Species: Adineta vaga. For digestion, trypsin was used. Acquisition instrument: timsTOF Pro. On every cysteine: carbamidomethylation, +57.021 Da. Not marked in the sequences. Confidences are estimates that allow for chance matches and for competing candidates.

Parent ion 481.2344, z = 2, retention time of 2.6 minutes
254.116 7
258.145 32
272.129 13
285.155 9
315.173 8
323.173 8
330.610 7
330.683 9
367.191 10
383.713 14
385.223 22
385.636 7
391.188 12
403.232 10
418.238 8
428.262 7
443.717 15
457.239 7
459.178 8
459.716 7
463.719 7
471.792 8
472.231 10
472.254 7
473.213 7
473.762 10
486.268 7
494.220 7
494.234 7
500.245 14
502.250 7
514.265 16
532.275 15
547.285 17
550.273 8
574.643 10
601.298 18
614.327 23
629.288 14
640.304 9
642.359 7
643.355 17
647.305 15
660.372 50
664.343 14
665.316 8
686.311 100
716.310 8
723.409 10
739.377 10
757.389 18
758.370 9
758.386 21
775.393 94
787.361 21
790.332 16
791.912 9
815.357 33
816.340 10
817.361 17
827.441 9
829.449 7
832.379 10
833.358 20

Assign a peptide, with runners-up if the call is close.
GEDIRDEK
Posterior probability: 99%
Not ruled out: nothing close

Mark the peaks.
258.145 y2-H2O
330.683 y5 2+
385.223 internal DIR
391.188 y3
443.717 y7-H2O 2+
472.231 parent-H2O 2+
500.245 internal DIRD
514.265 internal EDIR
547.285 y4
642.359 y5-H2O
660.372 y5
686.311 b6
757.389 y6-H2O
758.370 y6-NH3
775.393 y6
787.361 a7
815.357 b7

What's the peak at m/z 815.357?
m/z 815.357 represents b7, namely the first 7 residues (GEDIRDE), charge 1+.

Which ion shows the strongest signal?
The m/z 686.311 peak is b6, meaning the first 6 residues (GEDIRD), charge 1+.